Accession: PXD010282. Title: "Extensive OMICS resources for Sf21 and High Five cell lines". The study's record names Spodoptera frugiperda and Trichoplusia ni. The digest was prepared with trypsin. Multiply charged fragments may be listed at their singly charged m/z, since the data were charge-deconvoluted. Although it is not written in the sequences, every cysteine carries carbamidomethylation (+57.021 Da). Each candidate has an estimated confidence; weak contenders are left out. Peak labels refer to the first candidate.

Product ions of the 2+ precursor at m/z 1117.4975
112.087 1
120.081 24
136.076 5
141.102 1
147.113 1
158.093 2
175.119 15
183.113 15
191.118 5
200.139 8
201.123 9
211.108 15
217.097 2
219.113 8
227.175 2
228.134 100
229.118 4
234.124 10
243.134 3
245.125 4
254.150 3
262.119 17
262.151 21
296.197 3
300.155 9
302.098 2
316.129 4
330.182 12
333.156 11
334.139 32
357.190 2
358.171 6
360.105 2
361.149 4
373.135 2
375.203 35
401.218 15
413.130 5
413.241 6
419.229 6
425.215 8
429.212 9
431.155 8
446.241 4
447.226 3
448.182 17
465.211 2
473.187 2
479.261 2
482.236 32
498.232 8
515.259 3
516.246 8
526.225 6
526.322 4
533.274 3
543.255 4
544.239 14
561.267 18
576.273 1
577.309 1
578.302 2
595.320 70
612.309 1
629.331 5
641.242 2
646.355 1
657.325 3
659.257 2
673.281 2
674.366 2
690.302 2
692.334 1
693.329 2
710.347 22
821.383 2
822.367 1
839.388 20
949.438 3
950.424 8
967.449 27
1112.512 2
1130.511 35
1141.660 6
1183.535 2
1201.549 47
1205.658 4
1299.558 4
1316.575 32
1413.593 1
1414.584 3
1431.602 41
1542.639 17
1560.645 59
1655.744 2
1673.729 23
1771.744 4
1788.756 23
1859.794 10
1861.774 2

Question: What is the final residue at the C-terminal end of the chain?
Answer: It is arginine (R).

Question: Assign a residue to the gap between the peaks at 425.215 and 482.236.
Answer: The residue matching the gap of 57.021 is glycine (G), residue mass 57.021.

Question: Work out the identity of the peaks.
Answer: 175.119 -> y(1)+ +R; 262.151 -> y(2)+ +S; 425.215 -> y(3)+ +Y; 482.236 -> y(4)+ +G; 595.320 -> y(5)+ +L; 710.347 -> y(6)+ +D; 839.388 -> y(7)+ +E; 967.449 -> y(8)+ +Q; 1130.511 -> y(9)+ +Y; 1201.549 -> y(10)+ +A; 1316.575 -> y(11)+ +D; 1431.602 -> y(12)+ +D; 1560.645 -> y(13)+ +E; 1673.729 -> y(14)+ +I; 1788.756 -> y(15)+ +D; 1859.794 -> y(16)+ +A; 228.134 -> b(2)+ +LN; 375.203 -> b(3)+ +F; 446.241 -> b(4)+ +A; 561.267 -> b(5)+ +D; 158.093 -> y(1)-NH3+; 245.125 -> y(2)-NH3+; 465.211 -> y(4)-NH3+; 577.309 -> y(5)-H2O+; 692.334 -> y(6)-H2O+; 821.383 -> y(7)-H2O+; 822.367 -> y(7)-NH3+; 949.438 -> y(8)-H2O+; 950.424 -> y(8)-NH3+; 1183.535 -> y(10)-H2O+; 1299.558 -> y(11)-NH3+; 1413.593 -> y(12)-H2O+; 1414.584 -> y(12)-NH3+; 1542.639 -> y(13)-H2O+; 1771.744 -> y(15)-NH3+; 211.108 -> b(2)-NH3+; 357.190 -> b(3)-H2O+; 429.212 -> b(4)-NH3+; 543.255 -> b(5)-H2O+; 544.239 -> b(5)-NH3+; 657.325 -> b(6)-NH3+; 200.139 -> a(2)+; 533.274 -> a(5)+; 191.118 -> int. FA-CO; 201.123 -> int. DI-CO; 219.113 -> int. FA; 229.118 -> int. DI; 234.124 -> int. NF-CO; 243.134 -> int. IE; 262.119 -> int. NF; 300.155 -> int. ADI; 302.098 -> int. DDA; 333.156 -> int. NFA; 334.139 -> int. FAD; 360.105 -> int. EDD; 373.135 -> int. QED; 447.226 -> int. FADI; 448.182 -> int. NFAD; 473.187 -> int. DIED; 112.087 -> imm. R-NH3; 120.081 -> imm. F; 136.076 -> imm. Y

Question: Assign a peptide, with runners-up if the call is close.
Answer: LNFADIEDDAYQEDLGYSR
Estimated confidence: 0.99

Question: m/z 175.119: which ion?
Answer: m/z 175.119 represents y(1)+, namely the last residue (R), charge 1+.